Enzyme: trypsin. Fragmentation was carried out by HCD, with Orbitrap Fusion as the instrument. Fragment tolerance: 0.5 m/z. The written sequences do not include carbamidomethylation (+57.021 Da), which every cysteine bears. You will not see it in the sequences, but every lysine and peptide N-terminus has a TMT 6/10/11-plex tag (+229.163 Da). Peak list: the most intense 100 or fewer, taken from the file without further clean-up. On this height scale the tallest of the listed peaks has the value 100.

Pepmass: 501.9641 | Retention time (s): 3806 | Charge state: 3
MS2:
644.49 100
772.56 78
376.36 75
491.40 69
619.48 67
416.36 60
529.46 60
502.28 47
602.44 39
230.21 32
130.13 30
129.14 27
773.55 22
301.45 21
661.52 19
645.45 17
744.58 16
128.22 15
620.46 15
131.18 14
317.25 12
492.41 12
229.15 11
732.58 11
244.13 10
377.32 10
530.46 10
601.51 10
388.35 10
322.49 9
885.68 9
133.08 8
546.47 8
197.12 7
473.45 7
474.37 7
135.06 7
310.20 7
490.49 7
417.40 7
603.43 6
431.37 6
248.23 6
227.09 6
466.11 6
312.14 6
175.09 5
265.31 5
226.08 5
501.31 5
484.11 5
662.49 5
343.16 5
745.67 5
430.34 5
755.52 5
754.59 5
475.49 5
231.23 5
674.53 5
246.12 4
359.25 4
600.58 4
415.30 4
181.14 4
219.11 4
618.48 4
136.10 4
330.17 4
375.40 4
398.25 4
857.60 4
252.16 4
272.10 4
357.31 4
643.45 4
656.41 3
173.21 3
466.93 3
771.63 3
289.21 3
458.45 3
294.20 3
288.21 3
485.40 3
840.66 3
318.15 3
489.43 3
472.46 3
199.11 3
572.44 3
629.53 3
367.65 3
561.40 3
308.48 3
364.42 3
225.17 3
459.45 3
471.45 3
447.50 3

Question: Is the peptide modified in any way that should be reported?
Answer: Nope.

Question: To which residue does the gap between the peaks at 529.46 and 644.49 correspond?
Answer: The step is 115.03; aspartate (D) has residue mass 115.03 and matches it.

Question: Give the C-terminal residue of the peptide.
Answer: Lysine, written K.

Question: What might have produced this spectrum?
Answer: SVLDQLQDK - 99%

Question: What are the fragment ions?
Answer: 317.25 b1; 376.36 y1; 377.32 y1 M+1; 388.35 a2; 416.36 b2; 417.40 b2 M+1; 491.40 y2; 492.41 y2 M+1; 529.46 b3; 530.46 b3 M+1; 601.51 y3-H2O; 602.44 y3-NH3; 603.43 y3-NH3 M+1; 619.48 y3; 620.46 y3 M+1; 644.49 b4; 645.45 b4 M+1; 732.58 y4; 772.56 b5; 773.55 b5 M+1; 885.68 b6

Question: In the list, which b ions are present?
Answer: b1, b2, b3, b4, b5 and b6.

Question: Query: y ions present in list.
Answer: y1, y2, y3 and y4.

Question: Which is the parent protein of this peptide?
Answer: Bromodomain-containing protein 1 (BRD1, O95696), residues 573 to 581.